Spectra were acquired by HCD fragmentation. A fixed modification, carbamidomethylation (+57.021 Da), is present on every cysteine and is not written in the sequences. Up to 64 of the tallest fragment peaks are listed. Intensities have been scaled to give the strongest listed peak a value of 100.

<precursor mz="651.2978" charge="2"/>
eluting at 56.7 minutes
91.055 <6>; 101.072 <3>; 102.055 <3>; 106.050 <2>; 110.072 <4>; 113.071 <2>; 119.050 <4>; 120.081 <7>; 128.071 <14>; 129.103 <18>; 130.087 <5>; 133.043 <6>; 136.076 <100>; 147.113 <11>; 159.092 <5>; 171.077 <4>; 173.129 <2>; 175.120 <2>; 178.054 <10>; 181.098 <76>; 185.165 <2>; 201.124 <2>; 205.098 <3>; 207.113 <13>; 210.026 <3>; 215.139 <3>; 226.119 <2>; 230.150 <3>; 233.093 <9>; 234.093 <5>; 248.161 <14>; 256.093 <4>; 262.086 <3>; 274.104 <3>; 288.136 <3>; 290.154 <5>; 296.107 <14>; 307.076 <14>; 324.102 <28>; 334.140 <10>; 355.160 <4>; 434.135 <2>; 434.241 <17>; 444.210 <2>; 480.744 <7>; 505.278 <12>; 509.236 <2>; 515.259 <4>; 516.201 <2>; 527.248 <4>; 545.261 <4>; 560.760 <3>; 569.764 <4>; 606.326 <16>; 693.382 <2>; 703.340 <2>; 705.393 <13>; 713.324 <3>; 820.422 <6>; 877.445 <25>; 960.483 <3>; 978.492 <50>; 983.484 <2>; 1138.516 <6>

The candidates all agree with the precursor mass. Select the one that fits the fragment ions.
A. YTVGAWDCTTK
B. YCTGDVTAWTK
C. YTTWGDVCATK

B
Ion matches (b and y): 5 for A, 12 for B and 4 for C.

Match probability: 99%
Annotation:
m/z 129.103: y1-H2O
m/z 130.087: y1-NH3
m/z 133.043: imm C(cam)
m/z 136.076: imm Y
m/z 147.113: y1
m/z 159.092: imm W
m/z 173.129: int VT-CO
m/z 201.124: int VT
m/z 230.150: y2-H2O
m/z 234.093: int CT-CO
m/z 248.161: y2
m/z 256.093: int TGD-H2O
m/z 262.086: int CT
m/z 274.104: int TGD
m/z 288.136: int WT
m/z 296.107: a2
m/z 324.102: b2
m/z 434.135: int CTGD
m/z 434.241: y3
m/z 480.744: y9-H2O++
m/z 505.278: y4
m/z 560.760: y10-H2O++
m/z 569.764: y10++
m/z 606.326: y5
m/z 705.393: y6
m/z 820.422: y7
m/z 877.445: y8
m/z 960.483: y9-H2O
m/z 978.492: y9
m/z 1138.516: y10